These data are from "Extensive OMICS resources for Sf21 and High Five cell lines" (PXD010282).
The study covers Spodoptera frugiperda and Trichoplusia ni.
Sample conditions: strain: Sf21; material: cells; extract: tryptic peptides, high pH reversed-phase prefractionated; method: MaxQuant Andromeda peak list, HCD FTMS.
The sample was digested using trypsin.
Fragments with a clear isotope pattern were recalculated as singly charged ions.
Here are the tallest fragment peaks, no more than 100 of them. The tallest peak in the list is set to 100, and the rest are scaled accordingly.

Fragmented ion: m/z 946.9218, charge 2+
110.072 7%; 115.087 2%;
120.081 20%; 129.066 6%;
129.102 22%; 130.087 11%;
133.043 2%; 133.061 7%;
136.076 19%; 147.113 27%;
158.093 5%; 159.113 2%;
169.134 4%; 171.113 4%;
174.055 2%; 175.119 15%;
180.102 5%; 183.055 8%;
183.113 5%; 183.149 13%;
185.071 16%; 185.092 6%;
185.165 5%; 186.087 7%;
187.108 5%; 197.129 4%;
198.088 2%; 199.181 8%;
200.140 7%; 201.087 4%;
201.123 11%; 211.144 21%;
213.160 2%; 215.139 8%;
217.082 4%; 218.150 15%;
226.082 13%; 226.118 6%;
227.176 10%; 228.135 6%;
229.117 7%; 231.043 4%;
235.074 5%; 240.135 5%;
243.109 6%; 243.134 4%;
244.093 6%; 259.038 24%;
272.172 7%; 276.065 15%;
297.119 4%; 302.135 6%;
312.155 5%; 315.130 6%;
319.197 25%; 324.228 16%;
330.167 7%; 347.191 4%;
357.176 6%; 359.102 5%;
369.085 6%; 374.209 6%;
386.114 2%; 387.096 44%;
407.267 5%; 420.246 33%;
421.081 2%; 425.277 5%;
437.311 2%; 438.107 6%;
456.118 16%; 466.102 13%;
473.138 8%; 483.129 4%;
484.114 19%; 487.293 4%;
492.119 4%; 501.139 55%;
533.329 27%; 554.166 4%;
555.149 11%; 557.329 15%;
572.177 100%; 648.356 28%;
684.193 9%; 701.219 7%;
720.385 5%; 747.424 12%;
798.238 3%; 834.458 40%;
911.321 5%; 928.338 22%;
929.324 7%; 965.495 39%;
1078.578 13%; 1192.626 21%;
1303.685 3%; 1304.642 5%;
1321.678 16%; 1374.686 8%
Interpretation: C[+39.9949]DQNAENLMSVDLTTAK - moderate, 75%
Neutral mass: 1891.829 Da
Interpreted peaks: 147.113: y1, 218.150: y2, 319.197: y3, 420.246: y4, 533.329: y5, 648.356: y6, 747.424: y7, 834.458: y8, 965.495: y9, 1078.578: y10, 1192.626: y11, 1321.678: y12, 259.038: b2, 387.096: b3, 501.139: b4, 572.177: b5, 701.219: b6, 928.338: b8, 129.102: y1-H2O, 130.087: y1-NH3, 200.140: y2-H2O, 201.123: y2-NH3, 1304.642: y12-NH3, 1374.686: y13-H2O, 369.085: b3-H2O, 483.129: b4-H2O, 484.114: b4-NH3, 554.166: b5-H2O, 555.149: b5-NH3, 684.193: b6-NH3, 798.238: b7-NH3, 911.321: b8-NH3, 231.043: a2, 359.102: a3, 158.093: internal NA-CO, 159.113: internal SV-CO, 186.087: internal NA, 187.108: internal SV, 197.129: internal LT-H2O, 201.087: internal AE, 215.139: internal LT, 228.135: internal NL, 229.117: internal DL, 243.109: internal QN, 244.093: internal DQ, 297.119: internal NAE-H2O, 302.135: internal SVD, 312.155: internal DLT-H2O, 315.130: internal NAE, 330.167: internal DLT, 357.176: internal ENL